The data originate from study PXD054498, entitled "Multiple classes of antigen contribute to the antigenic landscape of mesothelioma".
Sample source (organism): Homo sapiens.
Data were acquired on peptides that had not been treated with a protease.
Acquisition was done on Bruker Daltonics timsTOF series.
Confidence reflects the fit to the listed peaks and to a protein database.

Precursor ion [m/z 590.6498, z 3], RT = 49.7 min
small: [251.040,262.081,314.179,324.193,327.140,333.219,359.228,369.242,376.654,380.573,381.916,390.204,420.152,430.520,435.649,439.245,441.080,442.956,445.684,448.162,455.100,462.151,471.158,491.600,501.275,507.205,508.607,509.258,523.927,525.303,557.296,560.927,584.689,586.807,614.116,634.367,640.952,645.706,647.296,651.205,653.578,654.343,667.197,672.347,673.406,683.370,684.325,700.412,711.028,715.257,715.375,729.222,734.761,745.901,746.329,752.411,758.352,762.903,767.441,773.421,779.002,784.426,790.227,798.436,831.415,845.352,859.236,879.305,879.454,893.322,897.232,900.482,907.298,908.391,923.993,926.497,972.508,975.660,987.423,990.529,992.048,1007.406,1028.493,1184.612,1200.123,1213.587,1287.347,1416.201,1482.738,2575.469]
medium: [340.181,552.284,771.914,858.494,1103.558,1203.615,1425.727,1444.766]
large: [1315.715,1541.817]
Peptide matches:
1. DIPELVNMGQWKIRA: 99%
Elemental formula: C79H128N22O22S
Monoisotopic mass: 1768.9294 Da
Mass error: -1.0 ppm
Protein match: Complement C3 (C3, P01024)
Peak annotations: 359.23 y3 +IRA; 673.41 y5 +WK; 858.49 y7 +GQ; 1103.56 y9 +NM; 552.28 y9²⁺; 1315.72 y11 +LV; 1444.77 y12 +E; 1541.82 y13 +P; 762.90 b13²⁺; 784.43 y6-NH3; 972.51 y8-NH3; 340.18 internal IPE; 439.25 internal PELV; 684.33 internal PELVNM